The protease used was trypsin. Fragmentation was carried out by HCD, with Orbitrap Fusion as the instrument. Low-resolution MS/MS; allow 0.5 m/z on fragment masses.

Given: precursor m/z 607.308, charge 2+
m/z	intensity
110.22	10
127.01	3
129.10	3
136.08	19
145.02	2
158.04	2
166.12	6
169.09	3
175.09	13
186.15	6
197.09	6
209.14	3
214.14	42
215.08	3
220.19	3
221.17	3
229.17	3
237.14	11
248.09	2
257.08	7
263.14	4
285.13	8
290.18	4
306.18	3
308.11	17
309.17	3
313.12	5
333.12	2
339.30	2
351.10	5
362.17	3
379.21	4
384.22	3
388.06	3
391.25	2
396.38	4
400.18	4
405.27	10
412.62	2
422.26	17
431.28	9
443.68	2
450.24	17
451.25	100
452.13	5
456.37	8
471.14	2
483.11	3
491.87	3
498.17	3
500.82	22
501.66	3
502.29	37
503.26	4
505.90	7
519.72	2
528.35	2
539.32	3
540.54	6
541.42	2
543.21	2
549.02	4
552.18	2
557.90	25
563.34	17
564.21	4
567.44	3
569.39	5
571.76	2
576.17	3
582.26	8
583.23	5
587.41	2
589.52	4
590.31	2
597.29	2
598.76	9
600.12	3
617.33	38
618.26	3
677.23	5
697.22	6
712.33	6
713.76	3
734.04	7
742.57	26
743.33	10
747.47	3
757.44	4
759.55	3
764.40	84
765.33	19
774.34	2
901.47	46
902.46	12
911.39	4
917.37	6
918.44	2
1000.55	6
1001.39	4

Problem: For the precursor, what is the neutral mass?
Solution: Neutral mass = 2 × (m/z − 1.00728) = 1212.601 Da.

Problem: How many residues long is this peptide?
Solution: It contains 11 residues.

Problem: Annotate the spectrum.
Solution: 175.09 y1 +R; 431.28 y4 +GQA; 502.29 y5 +A; 617.33 y6 +D; 764.40 y7 +F; 901.47 y8 +H; 451.25 y8++; 1000.55 y9 +V; 500.82 y9++; 557.90 y10++ +N; 214.14 b2 +VN; 313.12 b3 +V; 450.24 b4 +H; 597.29 b5 +F; 712.33 b6 +D; 229.17 y2-NH3; 197.09 b2-NH3; 186.15 a2; 285.13 a3; 422.26 a4; 110.22 immonium H; 503.26 y5 M+1; 618.26 y6 M+1; 765.33 y7 M+1; 902.46 y8 M+1; 1001.39 y9 M+1

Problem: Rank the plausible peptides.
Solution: {"VNVHFDAGQAR": 0.99}

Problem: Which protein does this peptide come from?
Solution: Lipoprotein (NS319_16735, A0A147HSK8, Sphingomonas sanguinis), residues 127 to 137; the same sequence is also encoded elsewhere (other genes: 4).

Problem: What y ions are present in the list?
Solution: y1, y4, y5, y6, y7, y8, y9 and y10.